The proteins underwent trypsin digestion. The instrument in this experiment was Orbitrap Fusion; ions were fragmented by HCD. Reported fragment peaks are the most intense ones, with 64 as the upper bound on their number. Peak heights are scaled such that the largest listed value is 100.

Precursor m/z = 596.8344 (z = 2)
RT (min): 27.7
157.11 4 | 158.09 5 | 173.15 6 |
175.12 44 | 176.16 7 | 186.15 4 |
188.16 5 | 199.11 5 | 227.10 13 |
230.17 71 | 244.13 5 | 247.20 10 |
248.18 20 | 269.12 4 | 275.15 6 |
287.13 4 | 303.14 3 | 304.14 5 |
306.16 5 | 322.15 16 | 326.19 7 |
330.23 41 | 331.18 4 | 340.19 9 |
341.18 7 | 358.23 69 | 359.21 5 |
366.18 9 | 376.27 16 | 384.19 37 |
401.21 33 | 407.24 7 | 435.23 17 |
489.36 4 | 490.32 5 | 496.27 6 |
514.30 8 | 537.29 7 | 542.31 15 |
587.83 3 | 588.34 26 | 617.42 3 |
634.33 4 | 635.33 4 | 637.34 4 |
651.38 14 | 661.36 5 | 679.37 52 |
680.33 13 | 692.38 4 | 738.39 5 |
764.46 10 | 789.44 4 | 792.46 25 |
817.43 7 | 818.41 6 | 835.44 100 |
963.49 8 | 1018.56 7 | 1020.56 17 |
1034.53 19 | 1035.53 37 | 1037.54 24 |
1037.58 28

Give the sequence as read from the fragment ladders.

Precursor record: m/z 596.8344 | charge 2+ | neutral mass 1191.654 Da.

Reading from the C-terminal end, the y series starts at water plus a proton (19.018):
y1 175.12: +156.10 = R
y3 401.21: +226.09 = a mass that would fit E + P
y4 514.30: +113.09 = L/I
y6 738.39: +224.09 = a mass that would fit H + S
y7 835.44: +97.05 = P
What remains between the final y ion and the whole peptide (MH+)? 357.22 = Q with the terminal +229.16

In the b series, reading runs from the N-terminus and begins at a proton (1.007):
b1 358.23: +357.22 = Q with the terminal +229.16
b3 542.31: +184.08 = a mass that would fit P + S
b4 679.37: +137.06 = H
b5 792.46: +113.09 = L/I
b7 1018.56: +226.10 = a mass that would fit E + P
(MH+ - H2O) less the final b ion: 156.09 = R

Between the cleavages of b 542.31 and y 738.39, by the precursor mass: 87.03 = S

These singly charged ions give only part of the sequence: (+229.16)-QPSHL<gap 226.10>R. Mass does not tell L from I, so L stands for either.

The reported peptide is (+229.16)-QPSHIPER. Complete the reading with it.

PE weighs 226.095, for the gap of 226.10.
Total: 1191.656 Da calculated, 1191.654 Da from the precursor.

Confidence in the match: near certain, 99%
Labelled peaks: 175.12 y1, 401.21 y3, 514.30 y4, 738.39 y6, 835.44 y7, 358.23 b1, 542.31 b3, 679.37 b4, 340.19 b4(2+), 792.46 b5, 1018.56 b7, 157.11 y1-18, 158.09 y1-17, 287.13 y2-17, 384.19 y3-17, 634.33 y5-17, 817.43 y7-18, 818.41 y7-17, 661.36 b4-18, 331.18 b4-18(2+), 330.23 a1, 651.38 a4, 764.46 a5, 587.83 precursor-18(2+), 199.11 PE-28 internal, 227.10 PE internal, 304.14 PSH-18 internal, 322.15 PSH internal, 435.23 PSHI internal, 230.17 intact tag